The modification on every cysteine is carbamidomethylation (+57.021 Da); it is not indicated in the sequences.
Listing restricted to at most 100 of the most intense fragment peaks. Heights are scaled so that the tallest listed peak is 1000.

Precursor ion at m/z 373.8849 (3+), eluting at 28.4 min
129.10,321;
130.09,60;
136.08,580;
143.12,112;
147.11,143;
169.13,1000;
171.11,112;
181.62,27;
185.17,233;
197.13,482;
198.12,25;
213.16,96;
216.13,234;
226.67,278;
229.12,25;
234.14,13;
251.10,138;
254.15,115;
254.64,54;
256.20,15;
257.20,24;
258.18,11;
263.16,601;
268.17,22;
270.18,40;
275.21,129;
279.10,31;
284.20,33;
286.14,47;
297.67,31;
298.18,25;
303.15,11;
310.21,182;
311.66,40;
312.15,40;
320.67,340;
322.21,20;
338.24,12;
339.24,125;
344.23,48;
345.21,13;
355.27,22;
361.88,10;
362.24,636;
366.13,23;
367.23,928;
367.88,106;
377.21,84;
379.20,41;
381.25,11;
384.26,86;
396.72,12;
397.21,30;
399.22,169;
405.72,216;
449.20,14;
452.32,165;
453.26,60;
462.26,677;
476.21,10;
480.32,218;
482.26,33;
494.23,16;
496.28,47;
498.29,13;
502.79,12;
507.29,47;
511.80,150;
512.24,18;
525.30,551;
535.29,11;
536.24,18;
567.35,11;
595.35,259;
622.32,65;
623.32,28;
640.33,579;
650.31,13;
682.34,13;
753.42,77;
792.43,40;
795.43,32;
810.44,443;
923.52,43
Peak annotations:
- 147.11: y1
- 275.21: y2
- 362.24: y3
- 181.62: y3^2
- 525.30: y4
- 263.16: y4^2
- 640.33: y5
- 320.67: y5^2
- 753.42: y6
- 377.21: y6^2
- 810.44: y7
- 405.72: y7^2
- 923.52: y8
- 462.26: y8^2
- 511.80: y9^2
- 197.13: b2
- 310.21: b3
- 367.23: b4
- 480.32: b5
- 595.35: b6
- 129.10: y1-18
- 130.09: y1-17
- 257.20: y2-18
- 258.18: y2-17
- 344.23: y3-18
- 345.21: y3-17
- 507.29: y4-18
- 254.15: y4-18^2
- 254.64: y4-17^2
- 622.32: y5-18
- 311.66: y5-18^2
- 312.15: y5-17^2
- 792.43: y7-18
- 396.72: y7-18^2
- 397.21: y7-17^2
- 453.26: y8-18^2
- 502.79: y9-18^2
- 169.13: a2
- 339.24: a4
- 452.32: a5
- 567.35: a6
- 367.88: precursor-18^3
- 143.12: int(LG-28)
- 171.11: int(LG)
- 185.17: int(VL-28)
- 198.12: int(SK-18)
- 213.16: int(VL)
- 216.13: int(SK)
- 229.12: int(ID)
- 251.10: int(YS)
- 270.18: int(VLG)
- 279.10: int(DY)
- 284.20: int(LGI)
- 286.14: int(GID)
- 366.13: int(DYS)
- 379.20: int(YSK)
- 399.22: int(LGID)
- 449.20: int(GIDY)
- 494.23: int(DYSK)
- 136.08: Imm-Y
Sequence: PVLGIDYSKK, probability 0.99
Mods: none
Monoisotopic mass: 1118.6336 Da
Error: -0.6 ppm
Bond coverage: 9 of 9
Order not fixed by the main ion series: none

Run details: Experimental condition: run type: standard. Note that fragmentation was by HCD. Sample: chemically synthesised peptides.